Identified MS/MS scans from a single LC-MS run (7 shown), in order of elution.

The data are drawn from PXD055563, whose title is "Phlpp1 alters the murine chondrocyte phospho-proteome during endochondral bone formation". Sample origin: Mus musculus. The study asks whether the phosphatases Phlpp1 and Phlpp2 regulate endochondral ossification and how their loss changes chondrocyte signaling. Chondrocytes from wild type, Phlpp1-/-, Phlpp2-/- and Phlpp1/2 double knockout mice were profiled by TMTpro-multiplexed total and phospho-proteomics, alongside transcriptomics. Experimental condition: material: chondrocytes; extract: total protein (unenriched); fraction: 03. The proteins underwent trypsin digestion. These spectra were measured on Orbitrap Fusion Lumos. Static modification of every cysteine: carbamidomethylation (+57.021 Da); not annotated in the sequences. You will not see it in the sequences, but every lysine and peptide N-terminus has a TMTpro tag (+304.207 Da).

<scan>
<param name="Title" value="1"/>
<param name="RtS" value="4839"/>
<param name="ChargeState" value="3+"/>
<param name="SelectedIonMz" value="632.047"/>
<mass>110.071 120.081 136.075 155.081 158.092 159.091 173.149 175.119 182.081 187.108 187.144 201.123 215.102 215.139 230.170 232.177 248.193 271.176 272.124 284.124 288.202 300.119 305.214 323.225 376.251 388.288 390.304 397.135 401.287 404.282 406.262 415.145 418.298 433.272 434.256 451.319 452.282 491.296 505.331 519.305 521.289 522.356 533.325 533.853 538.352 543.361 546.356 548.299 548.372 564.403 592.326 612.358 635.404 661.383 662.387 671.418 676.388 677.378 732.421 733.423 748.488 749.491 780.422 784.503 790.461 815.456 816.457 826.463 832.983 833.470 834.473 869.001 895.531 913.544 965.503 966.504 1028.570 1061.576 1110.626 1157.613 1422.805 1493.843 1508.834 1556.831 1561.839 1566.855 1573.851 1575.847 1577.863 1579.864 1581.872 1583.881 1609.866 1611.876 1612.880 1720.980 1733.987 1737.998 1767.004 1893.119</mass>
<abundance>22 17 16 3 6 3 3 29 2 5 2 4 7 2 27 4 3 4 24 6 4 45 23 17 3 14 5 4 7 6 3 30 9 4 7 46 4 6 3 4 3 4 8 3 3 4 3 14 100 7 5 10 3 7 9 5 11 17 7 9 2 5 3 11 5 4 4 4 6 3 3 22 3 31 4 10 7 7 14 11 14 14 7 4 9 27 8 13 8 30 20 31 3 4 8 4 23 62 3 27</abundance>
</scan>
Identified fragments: {"y_1": 175.119, "y_2": 288.202, "y_3": 401.287, "y_5": 543.361, "y_6": 671.418, "y_7": 784.503, "y_8": 913.544, "y_9": 1028.570, "y_10": 1157.613, "b_3²⁺": 491.296, "b_4": 1110.626, "b_5²⁺": 612.358, "b_6²⁺": 676.388, "b_7": 1422.805, "b_8": 1493.843, "y_1-NH3": 158.092, "y_2-NH3": 271.176, "y_8-H2O": 895.531, "intact tag": 305.214}
Potential peptides:
- KEDELQAALLR [0.99]
Cleavages seen: 10 of 10
Species: Mus musculus
Order taken from the database: none

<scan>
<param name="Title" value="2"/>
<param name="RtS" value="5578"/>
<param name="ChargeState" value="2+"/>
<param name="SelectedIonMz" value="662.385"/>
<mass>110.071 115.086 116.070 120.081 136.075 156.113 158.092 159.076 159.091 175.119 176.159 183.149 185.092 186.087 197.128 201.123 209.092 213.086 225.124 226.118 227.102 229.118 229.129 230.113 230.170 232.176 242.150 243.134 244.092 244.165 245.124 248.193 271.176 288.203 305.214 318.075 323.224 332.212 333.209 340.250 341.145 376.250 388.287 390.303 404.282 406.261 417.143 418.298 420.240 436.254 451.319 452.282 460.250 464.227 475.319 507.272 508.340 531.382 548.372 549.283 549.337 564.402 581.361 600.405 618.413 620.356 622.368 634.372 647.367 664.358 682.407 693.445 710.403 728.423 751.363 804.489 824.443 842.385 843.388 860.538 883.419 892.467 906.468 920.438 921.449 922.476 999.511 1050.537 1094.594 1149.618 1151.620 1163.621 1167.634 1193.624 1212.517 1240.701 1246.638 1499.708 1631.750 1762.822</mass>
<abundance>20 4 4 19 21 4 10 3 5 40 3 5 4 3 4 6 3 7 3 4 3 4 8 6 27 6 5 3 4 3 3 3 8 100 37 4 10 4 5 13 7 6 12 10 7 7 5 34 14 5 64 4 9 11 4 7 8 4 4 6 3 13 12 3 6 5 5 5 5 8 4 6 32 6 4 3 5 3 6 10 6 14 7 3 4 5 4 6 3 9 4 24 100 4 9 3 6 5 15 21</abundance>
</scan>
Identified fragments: {"y_1": 175.119, "y_4": 464.227, "y_8": 906.468, "b_1": 418.298, "b_2": 531.382, "b_3": 618.413, "b_5": 860.538, "y_1-NH3": 158.092, "y_2-NH3": 245.124, "b_3-H2O": 600.405, "a_1": 390.303, "intact tag": 305.214}
Potential peptides:
- ILSLEMASR [0.90]
Cleavages seen: 5 of 8
Species: Mus musculus
Order taken from the database: L4-E5, M6-S8

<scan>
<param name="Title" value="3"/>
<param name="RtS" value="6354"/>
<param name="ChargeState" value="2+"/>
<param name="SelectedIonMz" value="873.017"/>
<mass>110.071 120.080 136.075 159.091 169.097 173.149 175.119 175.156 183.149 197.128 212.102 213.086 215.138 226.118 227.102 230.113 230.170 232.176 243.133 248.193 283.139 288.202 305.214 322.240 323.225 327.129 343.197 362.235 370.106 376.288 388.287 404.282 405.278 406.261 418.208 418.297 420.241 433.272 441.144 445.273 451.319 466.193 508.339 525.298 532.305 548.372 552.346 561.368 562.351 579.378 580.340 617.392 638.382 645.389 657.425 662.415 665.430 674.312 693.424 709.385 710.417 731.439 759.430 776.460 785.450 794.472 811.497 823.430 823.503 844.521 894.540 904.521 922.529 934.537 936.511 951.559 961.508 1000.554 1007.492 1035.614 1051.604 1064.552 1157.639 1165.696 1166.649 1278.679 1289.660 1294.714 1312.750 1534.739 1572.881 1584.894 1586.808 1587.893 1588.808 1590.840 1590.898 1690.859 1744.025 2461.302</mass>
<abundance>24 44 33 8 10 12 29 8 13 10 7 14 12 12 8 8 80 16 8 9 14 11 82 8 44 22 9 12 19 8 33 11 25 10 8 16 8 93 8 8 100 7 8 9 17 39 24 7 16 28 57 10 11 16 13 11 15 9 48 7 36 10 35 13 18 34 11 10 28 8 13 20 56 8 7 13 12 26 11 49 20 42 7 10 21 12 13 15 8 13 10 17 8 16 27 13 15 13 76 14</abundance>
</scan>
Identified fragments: {"y_1": 451.319, "y_2": 579.378, "y_3": 710.417, "y_4": 823.503, "y_5": 951.559, "y_7": 1165.696, "y_8": 1312.750, "b_1": 433.272, "b_2": 580.340, "b_3": 693.424, "b_4": 794.472, "b_5": 922.529, "b_6": 1035.614, "b_7": 1166.649, "b_8": 1294.714, "y_2-H2O": 561.368, "y_2-NH3": 562.351, "y_5-NH3": 934.537, "b_4-H2O": 776.460, "b_5-H2O": 904.521, "a_1": 405.278, "a_2": 552.346, "a_3": 665.430, "a_5": 894.540, "int(LTQ)": 343.197, "imm F": 120.080, "intact tag": 305.214}
Potential peptides:
- QFLTQLMQK [0.99]
Cleavages seen: 8 of 8
Order taken from the database: none
Further peaks fit a co-eluting peptide: YGLFPANYVELR (2+, m/z 873.48): y_1 175.119, y_2 288.202, b_2 525.298, b_3 638.382, b_4 785.450, y_8 961.508, y_11 1278.679

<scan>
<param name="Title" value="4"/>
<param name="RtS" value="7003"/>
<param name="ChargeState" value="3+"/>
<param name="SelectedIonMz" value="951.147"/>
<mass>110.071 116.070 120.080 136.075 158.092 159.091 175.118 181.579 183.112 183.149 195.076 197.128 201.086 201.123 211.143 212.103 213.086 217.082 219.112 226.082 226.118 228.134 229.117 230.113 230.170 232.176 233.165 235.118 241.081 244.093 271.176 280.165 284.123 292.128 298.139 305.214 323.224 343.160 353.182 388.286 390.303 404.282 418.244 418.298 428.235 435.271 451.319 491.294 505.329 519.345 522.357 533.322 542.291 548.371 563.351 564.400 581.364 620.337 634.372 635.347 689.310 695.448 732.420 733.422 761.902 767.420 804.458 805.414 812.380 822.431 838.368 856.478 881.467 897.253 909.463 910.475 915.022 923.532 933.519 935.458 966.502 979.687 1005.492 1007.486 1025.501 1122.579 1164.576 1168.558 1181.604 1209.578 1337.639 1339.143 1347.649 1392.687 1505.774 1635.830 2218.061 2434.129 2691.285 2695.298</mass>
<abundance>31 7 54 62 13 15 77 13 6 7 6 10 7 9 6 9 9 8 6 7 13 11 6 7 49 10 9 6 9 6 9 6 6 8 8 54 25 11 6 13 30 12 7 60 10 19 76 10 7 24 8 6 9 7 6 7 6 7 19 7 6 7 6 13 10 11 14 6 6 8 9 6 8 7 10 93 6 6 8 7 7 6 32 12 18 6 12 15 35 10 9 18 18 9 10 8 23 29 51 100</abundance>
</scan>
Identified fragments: {"y_1": 175.118, "y_3": 435.271, "y_5": 635.347, "y_8": 910.475, "y_9": 1025.501, "y_10": 1181.604, "y_13²⁺": 761.902, "y_19": 2218.061, "y_21": 2434.129, "b_1": 418.298, "b_2": 505.329, "b_3": 634.372, "b_5": 822.431, "b_6": 909.463, "y_1-NH3": 158.092, "y_2-NH3": 271.176, "y_3-NH3": 418.244, "y_9-H2O": 1007.486, "y_10-NH3": 1164.576, "y_12-NH3": 1392.687, "y_13-NH3": 1505.774, "a_1": 390.303, "a_6": 881.467, "int(DGA)": 244.093, "imm F": 120.080, "imm Y": 136.075, "intact tag": 305.214}
Potential peptides:
- ISEMGSYQELLDRDGAFAEFLR [0.99]
Cleavages seen: 12 of 21
Species: Mus musculus
Order taken from the database: M4-G5, Y7-E9, L10-D12, G15-F17, A18-E19, F20-L21

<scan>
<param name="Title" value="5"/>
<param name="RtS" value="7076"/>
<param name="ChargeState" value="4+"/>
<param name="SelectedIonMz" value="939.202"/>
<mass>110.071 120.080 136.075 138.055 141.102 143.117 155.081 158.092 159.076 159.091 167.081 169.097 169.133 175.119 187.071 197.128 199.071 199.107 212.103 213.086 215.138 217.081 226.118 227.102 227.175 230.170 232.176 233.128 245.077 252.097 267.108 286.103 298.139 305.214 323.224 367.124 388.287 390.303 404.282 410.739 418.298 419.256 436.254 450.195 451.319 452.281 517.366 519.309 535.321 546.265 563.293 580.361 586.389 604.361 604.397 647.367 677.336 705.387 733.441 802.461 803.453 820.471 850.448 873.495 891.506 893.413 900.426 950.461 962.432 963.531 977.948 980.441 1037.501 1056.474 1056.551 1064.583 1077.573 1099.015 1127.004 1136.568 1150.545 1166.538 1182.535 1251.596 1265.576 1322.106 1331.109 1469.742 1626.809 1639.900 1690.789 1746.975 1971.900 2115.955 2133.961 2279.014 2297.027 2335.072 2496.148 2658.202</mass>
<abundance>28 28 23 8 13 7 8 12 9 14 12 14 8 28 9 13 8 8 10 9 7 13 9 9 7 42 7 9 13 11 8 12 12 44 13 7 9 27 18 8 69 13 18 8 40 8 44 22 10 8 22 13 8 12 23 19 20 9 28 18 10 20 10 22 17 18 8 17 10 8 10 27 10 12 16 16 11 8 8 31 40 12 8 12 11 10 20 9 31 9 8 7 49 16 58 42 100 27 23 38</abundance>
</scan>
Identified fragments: {"y_1": 175.119, "y_5": 563.293, "y_6": 677.336, "y_8": 893.413, "y_9": 980.441, "y_11": 1150.545, "y_12": 1265.576, "b_1": 418.298, "b_2": 517.366, "b_3": 604.397, "b_4": 733.441, "b_5": 820.471, "b_6": 891.506, "b_8": 1077.573, "y_1-NH3": 158.092, "y_5-NH3": 546.265, "y_9-H2O": 962.432, "b_3-H2O": 586.389, "b_5-H2O": 802.461, "b_6-H2O": 873.495, "a_1": 390.303, "int(GPA)": 226.118, "int(PAE)": 298.139, "imm Y": 136.075, "intact tag": 305.214}
Potential peptides:
- LVSESAGEDEDSASNGPAEILLDGLSSENPYGAR [0.90]
Cleavages seen: 14 of 33
Species: Mus musculus
Order taken from the database: G7-E8, D9-L22, G24-L25, S27-E28, P30-A33

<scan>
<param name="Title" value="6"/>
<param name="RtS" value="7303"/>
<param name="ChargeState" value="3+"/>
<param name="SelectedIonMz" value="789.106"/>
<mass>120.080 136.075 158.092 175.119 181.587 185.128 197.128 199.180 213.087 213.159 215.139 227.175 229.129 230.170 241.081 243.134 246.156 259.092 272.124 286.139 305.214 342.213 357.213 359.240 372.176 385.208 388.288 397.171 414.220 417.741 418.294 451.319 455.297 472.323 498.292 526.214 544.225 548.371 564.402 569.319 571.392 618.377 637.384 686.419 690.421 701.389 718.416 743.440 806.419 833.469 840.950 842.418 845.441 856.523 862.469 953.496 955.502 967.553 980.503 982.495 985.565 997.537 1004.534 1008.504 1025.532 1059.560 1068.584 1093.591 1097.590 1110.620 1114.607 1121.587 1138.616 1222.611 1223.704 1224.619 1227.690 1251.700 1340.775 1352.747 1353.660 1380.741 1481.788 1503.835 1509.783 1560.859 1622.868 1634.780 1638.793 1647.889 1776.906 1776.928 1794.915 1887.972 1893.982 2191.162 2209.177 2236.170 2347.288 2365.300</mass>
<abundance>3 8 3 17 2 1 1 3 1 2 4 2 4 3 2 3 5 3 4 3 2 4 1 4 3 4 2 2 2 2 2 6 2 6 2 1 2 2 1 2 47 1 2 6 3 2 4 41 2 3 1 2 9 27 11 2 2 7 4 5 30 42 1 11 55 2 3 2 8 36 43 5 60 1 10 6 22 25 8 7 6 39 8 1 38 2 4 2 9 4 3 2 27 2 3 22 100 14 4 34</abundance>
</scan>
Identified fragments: {"y_1": 175.119, "y_2": 246.156, "y_3": 359.240, "y_4": 472.323, "y_5": 571.392, "y_6": 686.419, "y_7": 743.440, "y_8": 856.523, "y_9": 985.565, "y_10": 1114.607, "y_11": 1227.690, "y_12": 1340.775, "y_13": 1503.835, "y_14": 1560.859, "y_15": 1647.889, "y_16": 1776.928, "b_3": 718.416, "b_5": 862.469, "b_6": 1025.532, "b_7": 1138.616, "b_8": 1251.700, "b_9": 1380.741, "b_10": 1509.783, "b_11": 1622.868, "b_13": 1794.915, "b_14": 1893.982, "y_1-NH3": 158.092, "y_2-NH3": 229.129, "y_3-NH3": 342.213, "y_4-NH3": 455.297, "y_9-H2O": 967.553, "y_10-NH3": 1097.590, "y_17-NH3": 1887.972, "b_3-NH3": 701.389, "b_5-NH3": 845.441, "b_6-NH3": 1008.504, "b_7-NH3": 1121.587, "b_13-H2O": 1776.906, "a_3": 690.421, "a_6": 997.537, "a_7": 1110.620, "a_8": 1223.704, "a_9": 1352.747, "a_10": 1481.788, "p": 2365.300, "int(LA)": 185.128, "int(LI-CO)": 199.180, "int(VL)": 213.159, "int(IE-CO)": 215.139, "int(LI)": 227.175, "int(EE-H2O)": 241.081, "int(IE)": 243.134, "int(EE)": 259.092, "int(GDV)": 272.124, "int(IGD)": 286.139, "int(IEE)": 372.176, "int(IGDV)": 385.208, "imm Y": 136.075, "intact tag": 305.214}
Potential peptides:
- RQESGYLIEEIGDVLLAR [0.99]
Cleavages seen: 16 of 17
Species: Mus musculus
Order taken from the database: R1-Q2

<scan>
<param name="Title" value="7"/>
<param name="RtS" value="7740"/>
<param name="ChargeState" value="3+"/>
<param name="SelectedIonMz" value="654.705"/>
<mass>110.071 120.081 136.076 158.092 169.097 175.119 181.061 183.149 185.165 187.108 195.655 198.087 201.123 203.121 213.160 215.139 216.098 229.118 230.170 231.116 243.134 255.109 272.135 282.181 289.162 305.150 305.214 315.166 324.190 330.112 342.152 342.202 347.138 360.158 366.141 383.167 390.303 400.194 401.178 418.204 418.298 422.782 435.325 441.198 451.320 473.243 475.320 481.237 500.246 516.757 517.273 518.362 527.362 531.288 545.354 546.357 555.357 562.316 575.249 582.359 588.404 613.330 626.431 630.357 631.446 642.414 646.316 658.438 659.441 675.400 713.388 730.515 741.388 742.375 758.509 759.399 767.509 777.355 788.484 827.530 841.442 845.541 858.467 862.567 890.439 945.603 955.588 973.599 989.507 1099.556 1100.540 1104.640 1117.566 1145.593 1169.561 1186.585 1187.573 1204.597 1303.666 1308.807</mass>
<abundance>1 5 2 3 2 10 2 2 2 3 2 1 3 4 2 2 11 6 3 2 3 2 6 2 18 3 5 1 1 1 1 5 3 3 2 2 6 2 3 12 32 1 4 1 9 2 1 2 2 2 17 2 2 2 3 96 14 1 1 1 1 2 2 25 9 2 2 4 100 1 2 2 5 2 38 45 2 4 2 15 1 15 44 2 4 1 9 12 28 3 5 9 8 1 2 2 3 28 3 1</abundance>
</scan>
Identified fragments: {"y_1": 175.119, "y_2": 289.162, "y_3": 418.204, "y_4": 517.273, "y_5": 630.357, "y_6": 759.399, "y_7": 858.467, "y_8": 989.507, "y_9": 1117.566, "y_10": 1204.597, "y_11": 1303.666, "b_1": 418.298, "b_2": 546.357, "b_3": 659.441, "b_4": 758.509, "b_5": 845.541, "b_6": 973.599, "b_7": 1104.640, "y_1-NH3": 158.092, "y_2-NH3": 272.135, "y_3-H2O": 400.194, "y_3-NH3": 401.178, "y_4-NH3": 500.246, "y_5-NH3": 613.330, "y_6-H2O": 741.388, "y_6-NH3": 742.375, "y_7-NH3": 841.442, "y_9-H2O": 1099.556, "y_9-NH3": 1100.540, "y_10-H2O": 1186.585, "y_10-NH3": 1187.573, "b_3-NH3": 642.414, "b_5-H2O": 827.530, "b_6-H2O": 955.588, "a_1": 390.303, "a_2": 518.362, "a_3": 631.446, "a_4": 730.515, "a_6": 945.603, "int(VS-H2O)": 169.097, "int(IV-CO)": 185.165, "int(VS)": 187.108, "int(SQ-H2O)": 198.087, "int(VE-CO)": 201.123, "int(MV-CO)": 203.121, "int(IV)": 213.160, "int(EL-CO)": 215.139, "int(SQ)": 216.098, "int(VE)": 229.118, "int(MV)": 231.116, "int(EL)": 243.134, "int(VSQ)": 315.166, "int(VEL-H2O)": 324.190, "int(VEL)": 342.202, "int(SQM)": 347.138, "int(MVE)": 360.158, "int(MVEL)": 473.243, "intact tag": 305.214}
Potential peptides:
- IQIVSQMVELVENR [0.99]
Cleavages seen: 13 of 13
Species: Mus musculus
Order taken from the database: none